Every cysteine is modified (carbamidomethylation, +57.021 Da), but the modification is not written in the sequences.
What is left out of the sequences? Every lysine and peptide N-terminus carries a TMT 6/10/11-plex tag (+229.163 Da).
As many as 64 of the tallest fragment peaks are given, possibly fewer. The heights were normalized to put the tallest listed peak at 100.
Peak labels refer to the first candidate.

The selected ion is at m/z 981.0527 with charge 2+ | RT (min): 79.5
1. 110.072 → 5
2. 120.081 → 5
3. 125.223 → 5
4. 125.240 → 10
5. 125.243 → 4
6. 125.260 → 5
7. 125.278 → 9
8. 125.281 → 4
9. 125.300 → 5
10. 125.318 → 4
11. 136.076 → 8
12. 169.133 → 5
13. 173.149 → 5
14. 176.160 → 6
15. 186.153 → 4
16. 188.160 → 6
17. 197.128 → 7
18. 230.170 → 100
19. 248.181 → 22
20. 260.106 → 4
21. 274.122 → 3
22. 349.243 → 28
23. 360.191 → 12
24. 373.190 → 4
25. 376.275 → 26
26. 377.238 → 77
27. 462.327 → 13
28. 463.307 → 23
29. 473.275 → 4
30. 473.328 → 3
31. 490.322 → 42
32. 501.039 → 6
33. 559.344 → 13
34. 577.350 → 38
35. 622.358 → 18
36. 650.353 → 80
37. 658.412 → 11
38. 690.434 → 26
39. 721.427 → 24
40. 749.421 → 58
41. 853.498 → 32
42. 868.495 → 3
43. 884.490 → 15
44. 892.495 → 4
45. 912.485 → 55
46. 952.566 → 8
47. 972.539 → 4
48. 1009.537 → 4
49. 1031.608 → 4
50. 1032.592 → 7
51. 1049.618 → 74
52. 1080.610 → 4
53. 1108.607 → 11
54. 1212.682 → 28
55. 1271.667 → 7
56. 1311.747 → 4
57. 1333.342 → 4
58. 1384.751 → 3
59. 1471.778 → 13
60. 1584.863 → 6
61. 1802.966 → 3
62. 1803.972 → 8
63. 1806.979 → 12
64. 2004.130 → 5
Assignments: 120.081 immonium F | 136.076 immonium Y | 169.133 int. PV-CO | 197.128 int. PV | 230.170 intact tag | 260.106 int. CV | 274.122 int. IC | 349.243 a1+ | 360.191 int. VYP | 373.190 int. ICV | 376.275 y1+ | 377.238 b1+ | 462.327 a2+ | 463.307 y2+ | 473.275 int. PVYL | 490.322 b2+ | 559.344 y3-H2O+ | 577.350 y3+ | 622.358 a3+ | 650.353 b3+ | 690.434 y4+ | 721.427 a4+ | 749.421 b4+ | 853.498 y5+ | 884.490 a5+ | 912.485 b5+ | 952.566 y6+ | 972.539 prec-NH3++ | 1009.537 b6+ | 1031.608 y7-H2O+ | 1032.592 y7-NH3+ | 1049.618 y7+ | 1080.610 a7+ | 1108.607 b7+ | 1212.682 y8+ | 1271.667 b8+ | 1311.747 y9+ | 1384.751 b9+ | 1471.778 y10+ | 1584.863 y11+
Rank 1: FICVYPVYLNSK
Match probability: 0.99
Molecular formula: C88[13C]8H147N17[15N]2O22S | Taxon: Gadus morhua

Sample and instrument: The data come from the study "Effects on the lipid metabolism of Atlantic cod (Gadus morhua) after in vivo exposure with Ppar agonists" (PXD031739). The sample is from Gadus morhua. Juvenile male Atlantic cod were injected with the Ppar agonists WY-14,643 or GW501516 at low and high dose, or with solvent control. Liver proteomics with TMT 10-plex labelling was used to study effects on lipid metabolism. Conditions of this sample: material: liver. Proteins were subjected to digestion with trypsin. Acquisition details: instrument Q Exactive, fragmentation HCD.